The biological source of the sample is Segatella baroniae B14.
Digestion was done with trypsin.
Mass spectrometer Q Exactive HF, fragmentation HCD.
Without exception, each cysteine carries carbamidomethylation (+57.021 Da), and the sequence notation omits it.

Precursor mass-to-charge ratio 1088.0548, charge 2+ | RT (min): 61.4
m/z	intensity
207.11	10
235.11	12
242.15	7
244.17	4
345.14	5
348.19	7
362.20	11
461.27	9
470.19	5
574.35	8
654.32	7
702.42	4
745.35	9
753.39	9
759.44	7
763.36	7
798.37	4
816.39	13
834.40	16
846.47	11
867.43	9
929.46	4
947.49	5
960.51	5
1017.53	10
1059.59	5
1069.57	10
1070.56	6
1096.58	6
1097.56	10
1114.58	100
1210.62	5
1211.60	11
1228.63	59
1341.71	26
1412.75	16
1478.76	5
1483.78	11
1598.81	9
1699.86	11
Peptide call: SFIQTDAAINPGNSGGALVNTK, 99%
Formula: C93H151N27O33
Mass error: -0.8 ppm
Bond coverage: 17 of 21
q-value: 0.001
Termini: one end was not made by the enzyme
Order taken from the database: S1-F2, G16-A17, N20-K22
Fragment assignments: y3+ (362.20), y4+ (461.27), y5+ (574.35), y7+ (702.42), y8+ (759.44), y9+ (846.47), y10+ (960.51), y11+ (1017.53), y12+ (1114.58), y13+ (1228.63), y14+ (1341.71), y15+ (1412.75), y16+ (1483.78), y17+ (1598.81), y18+ (1699.86), b2+ (235.11), b3+ (348.19), b7+ (763.36), b8+ (834.40), b9+ (947.49), y12-H2O+ (1096.58), y12-NH3+ (1097.56), y13-H2O+ (1210.62), y13-NH3+ (1211.60), b7-H2O+ (745.35), b8-H2O+ (816.39), b9-H2O+ (929.46), a2+ (207.11), internal IQ (242.15)